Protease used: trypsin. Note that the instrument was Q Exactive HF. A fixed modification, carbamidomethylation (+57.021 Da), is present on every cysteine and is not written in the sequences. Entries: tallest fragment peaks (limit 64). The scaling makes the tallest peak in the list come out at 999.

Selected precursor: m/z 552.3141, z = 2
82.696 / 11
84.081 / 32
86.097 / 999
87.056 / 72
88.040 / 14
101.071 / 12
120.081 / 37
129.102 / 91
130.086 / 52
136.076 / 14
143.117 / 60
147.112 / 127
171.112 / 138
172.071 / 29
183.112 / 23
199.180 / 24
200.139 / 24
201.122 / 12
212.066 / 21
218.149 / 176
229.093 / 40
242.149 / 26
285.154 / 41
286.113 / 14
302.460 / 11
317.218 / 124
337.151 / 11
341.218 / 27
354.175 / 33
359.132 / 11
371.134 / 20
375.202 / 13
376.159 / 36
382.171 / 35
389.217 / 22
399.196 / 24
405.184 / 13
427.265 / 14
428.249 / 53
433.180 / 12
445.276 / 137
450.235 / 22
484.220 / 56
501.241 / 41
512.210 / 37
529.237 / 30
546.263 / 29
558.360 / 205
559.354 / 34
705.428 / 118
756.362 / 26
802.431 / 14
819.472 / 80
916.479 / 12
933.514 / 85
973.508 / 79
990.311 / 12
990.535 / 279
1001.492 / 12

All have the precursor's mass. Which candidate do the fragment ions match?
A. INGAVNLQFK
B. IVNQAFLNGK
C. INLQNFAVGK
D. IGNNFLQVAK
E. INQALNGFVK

Candidate D. Compare the matched b and y ions: 4 for A, 3 for B, 3 for C, 13 for D and 2 for E.

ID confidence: confident, 99%
Fragment annotation: y1 = 147.112; y2 = 218.149; y3 = 317.218; y4 = 445.276; y5 = 558.360; y6 = 705.428; y7 = 819.472; y8 = 933.514; y9 = 990.535; b2 = 171.112; b3 = 285.154; b4 = 399.196; b5 = 546.263; y1-H2O = 129.102; y1-NH3 = 130.086; y2-H2O = 200.139; y2-NH3 = 201.122; y4-H2O = 427.265; y4-NH3 = 428.249; y8-NH3 = 916.479; y9-NH3 = 973.508; b4-NH3 = 382.171; b5-NH3 = 529.237; a2 = 143.117; int(GN) = 172.071; int(NN) = 229.093; int(LQ) = 242.149; int(GNN) = 286.113; int(LQV) = 341.218; int(NFL) = 375.202; int(NNF) = 376.159; int(FLQ) = 389.217; int(GNNF) = 433.180; imm. K-NH3 = 84.081; imm. L/I = 86.097; imm. N = 87.056; imm. Q = 101.071; imm. F = 120.081